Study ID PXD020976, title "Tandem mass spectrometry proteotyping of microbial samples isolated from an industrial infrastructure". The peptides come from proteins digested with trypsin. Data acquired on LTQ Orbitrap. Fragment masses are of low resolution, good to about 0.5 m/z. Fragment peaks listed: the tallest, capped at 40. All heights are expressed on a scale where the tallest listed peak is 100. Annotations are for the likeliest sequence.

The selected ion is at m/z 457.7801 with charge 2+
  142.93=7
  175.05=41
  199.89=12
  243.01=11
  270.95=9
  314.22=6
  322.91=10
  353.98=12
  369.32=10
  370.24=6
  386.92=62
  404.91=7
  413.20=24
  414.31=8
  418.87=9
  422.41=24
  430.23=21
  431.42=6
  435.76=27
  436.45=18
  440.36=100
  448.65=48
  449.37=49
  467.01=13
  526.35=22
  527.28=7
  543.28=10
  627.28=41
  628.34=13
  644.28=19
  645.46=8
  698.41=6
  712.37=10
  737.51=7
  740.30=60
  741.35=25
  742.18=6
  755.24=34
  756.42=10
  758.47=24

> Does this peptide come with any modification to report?
No, nothing to report.

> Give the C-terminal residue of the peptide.
R (arginine).

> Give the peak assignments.
  175.05 y1 +R
  430.23 y3 +VR
  543.28 y4 +I
  644.28 y5 +T
  322.91 y5^2
  386.92 y7^2 +GA
  422.41 y8^2 +A
  142.93 b2 +AA
  199.89 b3 +G
  270.95 b4 +A
  740.30 b8
  627.28 y5-17
  698.41 y6-17
  353.98 b5-18
  243.01 a4
  712.37 a8
  413.20 y3-17 or y8-18^2
  448.65 precursor-18^2
  431.42 y3+i
  628.34 y5-17+i
  645.46 y5+i
  741.35 b8+i

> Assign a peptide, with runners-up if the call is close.
#1 AAGATIVRR, high

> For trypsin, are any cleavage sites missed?
Yes, 1: after R8.

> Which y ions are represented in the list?
y1, y3, y4, y5, y7 and y8.

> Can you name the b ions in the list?
b2, b3, b4 and b8.

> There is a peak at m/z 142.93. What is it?
m/z 142.93 is labelled b2, which refers to the first 2 residues (AA), charge 1+.